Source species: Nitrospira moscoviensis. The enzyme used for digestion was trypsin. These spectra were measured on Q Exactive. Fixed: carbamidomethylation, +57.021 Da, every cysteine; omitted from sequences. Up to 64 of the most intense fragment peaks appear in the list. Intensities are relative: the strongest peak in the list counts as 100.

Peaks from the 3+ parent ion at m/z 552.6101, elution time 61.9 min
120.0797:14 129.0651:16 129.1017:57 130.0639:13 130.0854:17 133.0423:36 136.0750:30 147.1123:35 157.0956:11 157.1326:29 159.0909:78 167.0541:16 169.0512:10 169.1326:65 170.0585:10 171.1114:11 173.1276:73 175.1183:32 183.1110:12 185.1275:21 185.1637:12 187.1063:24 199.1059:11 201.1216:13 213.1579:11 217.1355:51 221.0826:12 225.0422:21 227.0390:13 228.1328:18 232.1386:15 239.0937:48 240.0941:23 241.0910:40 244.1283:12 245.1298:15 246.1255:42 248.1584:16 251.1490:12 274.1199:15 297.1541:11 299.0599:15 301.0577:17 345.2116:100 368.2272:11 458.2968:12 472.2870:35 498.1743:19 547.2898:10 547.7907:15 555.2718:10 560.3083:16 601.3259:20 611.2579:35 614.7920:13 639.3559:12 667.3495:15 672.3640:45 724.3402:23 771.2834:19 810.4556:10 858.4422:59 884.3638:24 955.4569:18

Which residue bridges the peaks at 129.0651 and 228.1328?
The gap amounts to 99.0677; the matching residue is valine (V) at residue mass 99.0684.

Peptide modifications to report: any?
No, none to report.

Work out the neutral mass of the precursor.
The neutral mass is 1654.808 Da, from (m/z − 1.00728) × 3.

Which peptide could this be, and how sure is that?
* AGVSICIDNMHIPTK (prob. 0.99)

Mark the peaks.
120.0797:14[unassigned] 129.0651:16[b2] 129.1017:57[y1-H2O] 130.0639:13[unassigned] 130.0854:17[y1-NH3] 133.0423:36[imm. C(cam)] 136.0750:30[unassigned] 147.1123:35[y1] 157.0956:11[unassigned] 157.1326:29[unassigned] 159.0909:78[unassigned] 167.0541:16[unassigned] 169.0512:10[unassigned] 169.1326:65[unassigned] 170.0585:10[unassigned] 171.1114:11[unassigned] 173.1276:73[unassigned] 175.1183:32[unassigned] 183.1110:12[unassigned] 185.1275:21[unassigned] 185.1637:12[unassigned] 187.1063:24[unassigned] 199.1059:11[unassigned] 201.1216:13[unassigned] 213.1579:11[unassigned] 217.1355:51[unassigned] 221.0826:12[unassigned] 225.0422:21[unassigned] 227.0390:13[unassigned] 228.1328:18[b3] 232.1386:15[unassigned] 239.0937:48[unassigned] 240.0941:23[unassigned] 241.0910:40[unassigned] 244.1283:12[unassigned] 245.1298:15[unassigned] 246.1255:42[unassigned] 248.1584:16[y2] 251.1490:12[unassigned] 274.1199:15[unassigned] 297.1541:11[b4-H2O] 299.0599:15[unassigned] 301.0577:17[unassigned] 345.2116:100[y3] 368.2272:11[unassigned] 458.2968:12[y4] 472.2870:35[unassigned] 498.1743:19[unassigned] 547.2898:10[unassigned] 547.7907:15[unassigned] 555.2718:10[unassigned] 560.3083:16[unassigned] 601.3259:20[unassigned] 611.2579:35[unassigned] 614.7920:13[y10++] 639.3559:12[unassigned] 667.3495:15[unassigned] 672.3640:45[unassigned] 724.3402:23[unassigned] 771.2834:19[unassigned] 810.4556:10[unassigned] 858.4422:59[unassigned] 884.3638:24[unassigned] 955.4569:18[y8]

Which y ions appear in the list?
y1, y2, y3, y4, y8 and y10.